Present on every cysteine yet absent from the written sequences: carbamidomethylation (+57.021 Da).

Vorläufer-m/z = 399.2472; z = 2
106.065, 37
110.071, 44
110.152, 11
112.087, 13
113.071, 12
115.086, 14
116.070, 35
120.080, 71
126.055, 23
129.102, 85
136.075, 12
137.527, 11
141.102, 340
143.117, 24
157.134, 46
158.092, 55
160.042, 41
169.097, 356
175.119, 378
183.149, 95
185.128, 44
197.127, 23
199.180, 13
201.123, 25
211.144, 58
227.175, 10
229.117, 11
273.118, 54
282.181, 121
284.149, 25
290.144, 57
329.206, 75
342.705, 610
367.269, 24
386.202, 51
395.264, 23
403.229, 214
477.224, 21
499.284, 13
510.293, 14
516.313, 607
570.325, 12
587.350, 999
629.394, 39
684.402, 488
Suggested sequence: IPALLDR (0.50) or LPALLDR (0.50)
Leucine and isoleucine cannot be told apart here.
Precursor neutral mass: 796.480 Da
What each peak is for the first candidate: y1 (175.119); y2 (290.144); y3 (403.229); y4 (516.313); y5 (587.350); y6 (684.402); y6++ (342.705); b2 (211.144); b3 (282.181); b4 (395.264); y1-NH3 (158.092); y2-NH3 (273.118); y3-NH3 (386.202); y4-NH3 (499.284); y5-NH3 (570.325); a2 (183.149); a4 (367.269); internal PA-CO (141.102); internal AL-CO (157.134); internal PA (169.097); internal AL (185.128); internal LL-CO (199.180); internal LD-CO (201.123); internal LL (227.175); internal LD (229.117); internal PALLD (510.293); immonium R-NH3 (112.087)

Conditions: Digestion of the proteins employed trypsin. Acquisition instrument: Q Exactive.